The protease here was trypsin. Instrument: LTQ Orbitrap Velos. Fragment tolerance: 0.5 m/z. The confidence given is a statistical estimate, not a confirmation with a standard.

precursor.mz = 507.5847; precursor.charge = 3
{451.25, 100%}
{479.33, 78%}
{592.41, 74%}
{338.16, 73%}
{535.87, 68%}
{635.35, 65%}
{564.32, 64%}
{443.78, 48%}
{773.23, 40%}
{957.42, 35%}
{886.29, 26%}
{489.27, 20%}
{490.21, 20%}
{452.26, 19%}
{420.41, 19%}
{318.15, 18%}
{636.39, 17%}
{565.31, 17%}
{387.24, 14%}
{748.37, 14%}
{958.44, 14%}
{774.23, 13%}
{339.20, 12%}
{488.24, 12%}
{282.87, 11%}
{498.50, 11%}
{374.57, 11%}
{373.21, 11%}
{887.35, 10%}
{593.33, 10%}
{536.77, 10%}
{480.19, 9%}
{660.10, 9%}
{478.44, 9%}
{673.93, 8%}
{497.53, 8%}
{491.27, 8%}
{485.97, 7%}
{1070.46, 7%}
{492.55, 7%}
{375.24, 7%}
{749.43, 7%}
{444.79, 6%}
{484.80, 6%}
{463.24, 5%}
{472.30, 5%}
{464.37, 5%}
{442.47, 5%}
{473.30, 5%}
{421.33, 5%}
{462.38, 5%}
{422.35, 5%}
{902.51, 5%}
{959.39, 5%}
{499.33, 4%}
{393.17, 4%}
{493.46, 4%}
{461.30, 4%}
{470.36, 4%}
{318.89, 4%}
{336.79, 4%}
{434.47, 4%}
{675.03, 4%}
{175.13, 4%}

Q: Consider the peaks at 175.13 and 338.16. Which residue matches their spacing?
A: Spacing 163.03 -> tyrosine (Y), residue mass 163.06.

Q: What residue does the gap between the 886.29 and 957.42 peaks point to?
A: Taking the difference yields 71.13, in agreement with alanine (A), residue mass 71.04.

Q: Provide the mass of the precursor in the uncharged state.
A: The neutral mass is 1519.732 Da, from (m/z − 1.00728) × 3.

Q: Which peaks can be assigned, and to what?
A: {"y_1+ +R": 175.13, "y_2+ +Y": 338.16, "y_3+ +L": 451.25, "y_4+ +L": 564.32, "y_4++": 282.87, "y_5+ +A": 635.35, "y_5++": 318.15, "y_6+ +L": 748.37, "y_6++": 374.57, "y_8++ +DL": 489.27, "b_5+": 660.10, "b_6+ +L": 773.23, "b_6++": 387.24, "b_7+ +L": 886.29, "b_7++": 443.78, "b_8+ +A": 957.42, "b_8++": 479.33, "b_9+ +L": 1070.46, "b_9++": 535.87, "b_10++ +L": 592.41, "b_11++ +Y": 673.93, "b_8-H2O++": 470.36, "y_3+ 13C": 452.26, "y_4+ 13C": 565.31, "y_5+ 13C": 636.39, "y_6+ 13C": 749.43, "b_6+ 13C": 774.23, "b_7+ 13C": 887.35, "b_8+ 13C": 958.44}

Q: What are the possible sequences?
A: SM[+15.9949]YM[+15.9949]DLLALLYR (high, 99%)